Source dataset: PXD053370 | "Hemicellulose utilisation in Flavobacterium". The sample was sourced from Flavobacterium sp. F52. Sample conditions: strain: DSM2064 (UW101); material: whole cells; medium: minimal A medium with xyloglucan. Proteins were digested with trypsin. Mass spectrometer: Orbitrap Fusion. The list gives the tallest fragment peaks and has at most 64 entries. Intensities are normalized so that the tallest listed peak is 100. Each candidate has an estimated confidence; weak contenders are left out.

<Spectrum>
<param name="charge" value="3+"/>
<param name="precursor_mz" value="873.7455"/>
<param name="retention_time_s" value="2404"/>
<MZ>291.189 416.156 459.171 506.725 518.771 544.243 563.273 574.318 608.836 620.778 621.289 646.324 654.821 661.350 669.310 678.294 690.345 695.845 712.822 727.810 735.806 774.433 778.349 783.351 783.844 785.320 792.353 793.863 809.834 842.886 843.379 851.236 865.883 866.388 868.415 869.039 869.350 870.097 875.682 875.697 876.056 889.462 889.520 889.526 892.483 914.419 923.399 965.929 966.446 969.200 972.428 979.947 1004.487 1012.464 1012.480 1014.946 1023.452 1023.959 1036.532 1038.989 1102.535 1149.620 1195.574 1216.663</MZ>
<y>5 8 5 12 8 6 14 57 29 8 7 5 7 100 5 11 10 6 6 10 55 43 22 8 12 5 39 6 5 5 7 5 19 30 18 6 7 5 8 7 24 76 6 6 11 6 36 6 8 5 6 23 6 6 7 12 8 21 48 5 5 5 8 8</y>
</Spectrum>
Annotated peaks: b3 416.156; int. LDDD 459.171; b8(2+) 506.725; y10(2+) 518.771; b4 544.243; b9(2+) 563.273; y6 574.318; b10(2+) 620.778; y7 661.350; b11(2+) 678.294; y13(2+) 690.345; b12(2+) 735.806; y8 774.433; b13-18(2+) 783.351; b13-17(2+) 783.844; b13(2+) 792.353; b14(2+) 865.883; b7-17 866.388; y9 889.462; b15(2+) 923.399; b16(2+) 979.947; b8 1012.464; b17-17(2+) 1014.946; b17(2+) 1023.452; y10 1036.532; y20(2+) 1102.535; y11 1149.620; y21(2+) 1195.574
Proposed peptides:
1) NDWKPNQELDDDLFDISPSVSGK (prob. 99%)
Modified residues: none; Formula: C114H171N29O42; Calculated monoisotopic mass: 2618.2136 Da; Cleavages seen: 13 of 22; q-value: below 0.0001; Measured neutral mass: 2618.215 Da; Stretches of unproven order: N1-D2, P5-E8, P18-K23